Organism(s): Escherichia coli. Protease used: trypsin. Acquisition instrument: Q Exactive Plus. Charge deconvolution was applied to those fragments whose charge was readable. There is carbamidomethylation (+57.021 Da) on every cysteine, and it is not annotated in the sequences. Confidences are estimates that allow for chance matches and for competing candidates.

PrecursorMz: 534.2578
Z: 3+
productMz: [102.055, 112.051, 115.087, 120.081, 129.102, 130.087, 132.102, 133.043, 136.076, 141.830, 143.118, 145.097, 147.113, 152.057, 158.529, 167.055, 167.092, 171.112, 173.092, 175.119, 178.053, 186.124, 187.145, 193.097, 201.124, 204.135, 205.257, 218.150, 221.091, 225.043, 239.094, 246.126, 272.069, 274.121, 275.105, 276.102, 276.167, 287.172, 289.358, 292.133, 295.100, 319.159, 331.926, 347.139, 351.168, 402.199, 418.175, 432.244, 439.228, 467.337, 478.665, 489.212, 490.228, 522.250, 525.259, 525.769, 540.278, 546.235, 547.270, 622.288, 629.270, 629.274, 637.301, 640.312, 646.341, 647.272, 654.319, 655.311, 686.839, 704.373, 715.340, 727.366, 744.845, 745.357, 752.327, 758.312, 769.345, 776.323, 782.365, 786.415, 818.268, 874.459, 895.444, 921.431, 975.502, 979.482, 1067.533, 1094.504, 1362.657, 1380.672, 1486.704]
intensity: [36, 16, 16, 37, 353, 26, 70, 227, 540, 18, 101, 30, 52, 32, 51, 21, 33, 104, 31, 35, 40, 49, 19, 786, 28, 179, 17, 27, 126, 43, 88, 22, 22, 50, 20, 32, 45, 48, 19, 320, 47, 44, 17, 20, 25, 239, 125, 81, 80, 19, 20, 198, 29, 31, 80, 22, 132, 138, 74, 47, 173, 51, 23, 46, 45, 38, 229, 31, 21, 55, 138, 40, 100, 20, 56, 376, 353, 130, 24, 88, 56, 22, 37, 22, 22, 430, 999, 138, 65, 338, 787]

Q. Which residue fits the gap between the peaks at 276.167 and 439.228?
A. The step is 163.061; tyrosine (Y) has residue mass 163.063 and matches it.

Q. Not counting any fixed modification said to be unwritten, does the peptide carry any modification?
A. No, none to report.

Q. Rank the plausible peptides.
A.
#1 GYTGKDPLDNTYTR | near certain, 99%

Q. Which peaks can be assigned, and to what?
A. y(1) at 175.119 | y(2) at 276.167 | y(3) at 439.228 | y(4) at 540.278 | y(5) at 654.319 | y(6) at 769.345 | y(8) at 979.482 | y(9) at 1094.504 | y(11)++ at 640.312 | y(12) at 1380.672 | b(2) at 221.091 | b(6) at 622.288 | y(5)-NH3 at 637.301 | y(6)-NH3 at 752.327 | y(12)-H2O at 1362.657 | b(5)-NH3 at 490.228 | b(7)-H2O++ at 351.168 | b(10)-H2O++ at 522.250 | a(2) at 193.097 | int(TGK) at 287.172 | int(TGKD) at 402.199 | immonium Y at 136.076

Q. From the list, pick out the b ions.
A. b2 and b6.